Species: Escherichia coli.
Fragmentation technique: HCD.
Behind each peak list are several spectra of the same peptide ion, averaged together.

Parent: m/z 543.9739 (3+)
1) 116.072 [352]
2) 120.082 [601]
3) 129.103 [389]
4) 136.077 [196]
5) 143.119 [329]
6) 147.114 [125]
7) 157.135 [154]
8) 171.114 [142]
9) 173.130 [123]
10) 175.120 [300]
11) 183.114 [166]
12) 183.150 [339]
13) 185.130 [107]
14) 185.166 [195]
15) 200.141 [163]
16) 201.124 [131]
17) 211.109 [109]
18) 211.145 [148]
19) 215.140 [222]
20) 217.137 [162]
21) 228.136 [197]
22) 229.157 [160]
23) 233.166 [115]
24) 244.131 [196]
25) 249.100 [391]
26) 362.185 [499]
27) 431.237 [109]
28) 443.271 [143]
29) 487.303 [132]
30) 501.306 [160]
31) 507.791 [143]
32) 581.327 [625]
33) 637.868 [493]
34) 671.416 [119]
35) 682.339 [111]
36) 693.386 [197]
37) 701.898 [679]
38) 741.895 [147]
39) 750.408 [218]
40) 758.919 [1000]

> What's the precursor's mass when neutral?
1628.900 Da = 3 × (m/z − 1.00728).

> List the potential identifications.
INQLFERIEAQLR
Confidence: 99%
Other candidates: none

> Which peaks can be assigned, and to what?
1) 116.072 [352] unassigned
2) 120.082 [601] imm(F)
3) 129.103 [389] unassigned
4) 136.077 [196] unassigned
5) 143.119 [329] unassigned
6) 147.114 [125] unassigned
7) 157.135 [154] unassigned
8) 171.114 [142] unassigned
9) 173.130 [123] unassigned
10) 175.120 [300] y1
11) 183.114 [166] unassigned
12) 183.150 [339] unassigned
13) 185.130 [107] unassigned
14) 185.166 [195] unassigned
15) 200.141 [163] a2
16) 201.124 [131] unassigned
17) 211.109 [109] b2-NH3
18) 211.145 [148] unassigned
19) 215.140 [222] unassigned
20) 217.137 [162] unassigned
21) 228.136 [197] b2
22) 229.157 [160] unassigned
23) 233.166 [115] unassigned
24) 244.131 [196] unassigned
25) 249.100 [391] unassigned
26) 362.185 [499] unassigned
27) 431.237 [109] unassigned
28) 443.271 [143] y7²⁺
29) 487.303 [132] y4
30) 501.306 [160] unassigned
31) 507.791 [143] b8²⁺
32) 581.327 [625] y9²⁺
33) 637.868 [493] y10²⁺
34) 671.416 [119] unassigned
35) 682.339 [111] unassigned
36) 693.386 [197] y11-NH3²⁺
37) 701.898 [679] y11²⁺
38) 741.895 [147] unassigned
39) 750.408 [218] y12-NH3²⁺
40) 758.919 [1000] y12²⁺

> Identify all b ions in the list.
b2 and b8.